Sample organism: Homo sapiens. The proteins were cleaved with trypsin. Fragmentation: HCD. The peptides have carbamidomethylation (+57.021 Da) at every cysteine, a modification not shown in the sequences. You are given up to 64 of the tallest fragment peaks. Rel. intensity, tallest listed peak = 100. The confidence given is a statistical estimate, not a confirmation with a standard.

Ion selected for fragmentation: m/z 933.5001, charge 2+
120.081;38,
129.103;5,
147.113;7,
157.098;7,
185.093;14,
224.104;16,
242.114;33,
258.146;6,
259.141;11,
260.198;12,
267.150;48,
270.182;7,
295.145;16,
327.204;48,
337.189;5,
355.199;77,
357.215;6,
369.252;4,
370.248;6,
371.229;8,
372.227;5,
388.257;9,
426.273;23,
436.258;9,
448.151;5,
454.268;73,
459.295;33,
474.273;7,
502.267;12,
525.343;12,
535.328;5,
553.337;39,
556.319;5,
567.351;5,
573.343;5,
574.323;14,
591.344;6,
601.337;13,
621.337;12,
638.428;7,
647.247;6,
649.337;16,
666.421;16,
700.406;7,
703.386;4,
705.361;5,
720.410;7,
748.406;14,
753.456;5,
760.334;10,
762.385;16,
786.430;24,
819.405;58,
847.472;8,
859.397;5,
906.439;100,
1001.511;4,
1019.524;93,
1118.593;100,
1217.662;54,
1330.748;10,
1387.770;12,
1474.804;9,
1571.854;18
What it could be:
#1 FFPSGLVVLSGGMDAQLK [99%]
Mods: none
Molecular formula: C86H136N20O24S
Calculated monoisotopic mass: 1864.9757 Da
Source protein: Proteasomal ATPase-associated factor 1 (PAAF1, Q9BRP4)
Residues: 142-159
Precursor neutral mass: 1864.986 Da
Stretches of unproven order: none
Annotated peaks:
ion	m/z
y1	147.11
y2	260.20
y3	388.26
y4	459.30
y5	574.32
y6	705.36
y7	762.39
y8	819.41
y9	906.44
y10	1019.52
y11	1118.59
y12	1217.66
y13	1330.75
y14	1387.77
y15	1474.80
y16	1571.85
y16++	786.43
b2	295.15
b6	649.34
b7	748.41
b8	847.47
y1-H2O	129.10
y3-H2O	370.25
y3-NH3	371.23
y10-H2O	1001.51
a2	267.15
a7	720.41
int. PS-CO	157.10
int. PS	185.09
int. PSG-H2O	224.10
int. PSG	242.11
int. SGL	258.15
int. GLV	270.18
int. PSGL	355.20
int. SGLV	357.22
int. GLVV	369.25
int. PSGLV	454.27
int. PSGLVV	553.34
Imm-F	120.08